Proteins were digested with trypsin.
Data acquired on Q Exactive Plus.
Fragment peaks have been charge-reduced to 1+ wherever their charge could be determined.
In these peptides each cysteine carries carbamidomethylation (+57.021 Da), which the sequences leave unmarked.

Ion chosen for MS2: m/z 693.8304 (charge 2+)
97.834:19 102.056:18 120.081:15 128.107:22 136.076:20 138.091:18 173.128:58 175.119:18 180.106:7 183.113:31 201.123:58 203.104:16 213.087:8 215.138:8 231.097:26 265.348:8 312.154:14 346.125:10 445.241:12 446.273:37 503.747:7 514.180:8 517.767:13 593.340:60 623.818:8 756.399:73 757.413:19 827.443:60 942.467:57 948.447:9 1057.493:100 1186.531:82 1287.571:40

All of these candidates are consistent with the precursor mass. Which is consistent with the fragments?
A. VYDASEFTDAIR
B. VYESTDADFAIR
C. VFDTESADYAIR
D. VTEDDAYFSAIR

D, which is VTEDDAYFSAIR. b and y ions matched in the spectrum: 2 for A, 2 for B, 2 for C and 10 for D.

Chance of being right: 0.99
Fragment ions: y9 = 1057.493; y10 = 1186.531; y6 = 756.399; y5 = 593.340; y7 = 827.443; a2 = 173.128; b2 = 201.123; y8 = 942.467; y11 = 1287.571; y4 = 446.273; b2-H2O = 183.113; int. TE = 231.097; imm Y = 136.076; y1 = 175.119; imm E = 102.056; int. TE-CO = 203.104; imm F = 120.081; b3-H2O = 312.154; int. TED = 346.125; int. TE-H2O = 213.087